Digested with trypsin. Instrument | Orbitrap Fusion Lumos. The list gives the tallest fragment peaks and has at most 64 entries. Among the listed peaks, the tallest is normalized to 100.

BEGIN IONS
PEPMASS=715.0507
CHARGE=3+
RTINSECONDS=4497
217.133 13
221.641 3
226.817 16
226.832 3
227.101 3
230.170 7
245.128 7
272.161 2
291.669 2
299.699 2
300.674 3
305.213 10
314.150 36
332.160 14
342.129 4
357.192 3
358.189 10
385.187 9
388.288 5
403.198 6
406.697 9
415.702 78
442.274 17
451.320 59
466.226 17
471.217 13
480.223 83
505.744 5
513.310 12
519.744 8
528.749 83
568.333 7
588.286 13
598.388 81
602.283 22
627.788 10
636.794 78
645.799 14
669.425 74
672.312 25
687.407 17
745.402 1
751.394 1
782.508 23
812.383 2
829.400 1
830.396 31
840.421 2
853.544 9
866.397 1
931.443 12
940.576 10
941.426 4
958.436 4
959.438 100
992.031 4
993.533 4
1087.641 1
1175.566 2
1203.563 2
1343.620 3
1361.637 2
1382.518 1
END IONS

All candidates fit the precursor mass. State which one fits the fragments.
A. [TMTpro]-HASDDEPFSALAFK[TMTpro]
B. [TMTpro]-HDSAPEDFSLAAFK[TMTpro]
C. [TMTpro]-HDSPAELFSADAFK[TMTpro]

Candidate A: [TMTpro]-HASDDEPFSALAFK[TMTpro].

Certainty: confident, 99%
Explained peaks: internal-PF-CO 217.133, b1(2+) 221.641, internal-EP 227.101, internal-PF 245.128, internal-SAL 272.161, b3-H2O(2+) 291.669, y2(2+) 299.699, b3(2+) 300.674, cleaved tag 305.213, internal-PFS-H2O 314.150, internal-PFS 332.160, internal-DEP 342.129, b4(2+) 358.189, internal-PFSA 403.198, b5-H2O(2+) 406.697, b5(2+) 415.702, b1 442.274, y1 451.320, b6-H2O(2+) 471.217, b6(2+) 480.223, b2 513.310, b7-H2O(2+) 519.744, b7(2+) 528.749, y2 598.388, b8(2+) 602.283, b9-H2O(2+) 636.794, b9(2+) 645.799, y3 669.425, b10-H2O(2+) 672.312, y4 782.508, b5-H2O 812.383, b5 830.396, y5 853.544, a6 931.443, y6 940.576, b6-H2O 941.426, b6 959.438, y7 1087.641, a8 1175.566, b8 1203.563, b10-H2O 1343.620, b10 1361.637